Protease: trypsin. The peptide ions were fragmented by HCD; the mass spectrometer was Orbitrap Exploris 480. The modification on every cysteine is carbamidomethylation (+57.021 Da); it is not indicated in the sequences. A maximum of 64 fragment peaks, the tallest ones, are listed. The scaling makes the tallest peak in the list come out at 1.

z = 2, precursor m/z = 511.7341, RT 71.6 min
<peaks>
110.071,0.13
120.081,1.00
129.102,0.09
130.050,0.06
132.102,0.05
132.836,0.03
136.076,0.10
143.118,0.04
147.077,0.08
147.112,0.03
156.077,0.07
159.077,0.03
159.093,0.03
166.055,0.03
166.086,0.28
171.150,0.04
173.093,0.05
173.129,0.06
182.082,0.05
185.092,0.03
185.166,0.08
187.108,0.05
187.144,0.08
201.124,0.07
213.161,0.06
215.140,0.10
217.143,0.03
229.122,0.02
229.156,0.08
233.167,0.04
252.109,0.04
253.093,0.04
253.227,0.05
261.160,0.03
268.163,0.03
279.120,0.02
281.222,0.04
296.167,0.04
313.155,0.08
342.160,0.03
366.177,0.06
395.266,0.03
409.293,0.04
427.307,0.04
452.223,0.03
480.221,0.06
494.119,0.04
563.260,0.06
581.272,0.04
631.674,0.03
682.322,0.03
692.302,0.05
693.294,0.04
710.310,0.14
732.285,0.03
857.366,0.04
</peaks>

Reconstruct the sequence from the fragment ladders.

The precursor is at m/z 511.7341, its charge is 2+, and its neutral mass is 1021.454 Da.

b ions, from the N-terminus, starting at a proton (1.007):
b ion 366.177: +365.170 = residues not identified by this step
b ion 480.221: +114.044 = N
b ion 581.272: +101.051 = T
b ion 710.310: +129.038 = E
What remains between the final b ion and the whole peptide (MH+, less water)? 294.14 = possibly F + F

Together the steps give [365.170 Da]NTE[294.14 Da], with each open stretch written as its mass.

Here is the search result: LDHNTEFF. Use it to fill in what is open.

Gap 365.170 -> LDH (365.170)
Gap 294.14 -> FF (294.137)
Its calculated mass is 1021.451 Da, and the precursor gives 1021.454.

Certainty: 0.99
Peak labels:
- 110.071: H immonium
- 120.081: F immonium
- 166.086: y1
- 201.124: a2
- 252.109: HN internal
- 253.093: DH internal
- 313.155: y2
- 366.177: b3
- 452.223: a4
- 480.221: b4
- 563.260: b5-H2O
- 581.272: b5
- 692.302: b6-H2O
- 710.310: b6